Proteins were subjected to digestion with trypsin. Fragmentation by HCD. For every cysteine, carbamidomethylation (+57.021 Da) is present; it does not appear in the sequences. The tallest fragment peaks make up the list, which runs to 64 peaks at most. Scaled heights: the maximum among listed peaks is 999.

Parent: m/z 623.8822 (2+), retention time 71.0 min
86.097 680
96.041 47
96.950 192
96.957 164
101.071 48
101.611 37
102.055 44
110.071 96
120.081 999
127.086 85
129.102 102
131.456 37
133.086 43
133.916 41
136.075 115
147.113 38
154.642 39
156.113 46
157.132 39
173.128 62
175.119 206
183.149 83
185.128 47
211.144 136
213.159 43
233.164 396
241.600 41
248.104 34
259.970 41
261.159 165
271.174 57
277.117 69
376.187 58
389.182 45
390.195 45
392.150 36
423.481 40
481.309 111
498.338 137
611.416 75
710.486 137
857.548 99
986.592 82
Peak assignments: 175.119 is y1+, 498.338 is y4+, 611.416 is y5+, 710.486 is y6+, 857.548 is y7+, 986.592 is y8+, 261.159 is b2+, 390.195 is b3+, 271.174 is y2-NH3+, 481.309 is y4-NH3+, 233.164 is a2+, 183.149 is internal LP-CO, 211.144 is internal LP, 213.159 is internal VL, 277.117 is internal EF, 86.097 is immonium L/I, 102.055 is immonium E, 120.081 is immonium F
ID: FLEFVLPLIR
Certainty: very high
Modifications: none
Calculated monoisotopic mass: 1245.7485 Da
Precursor error: +1.1 ppm
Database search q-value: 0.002
Measured neutral mass: 1245.750 Da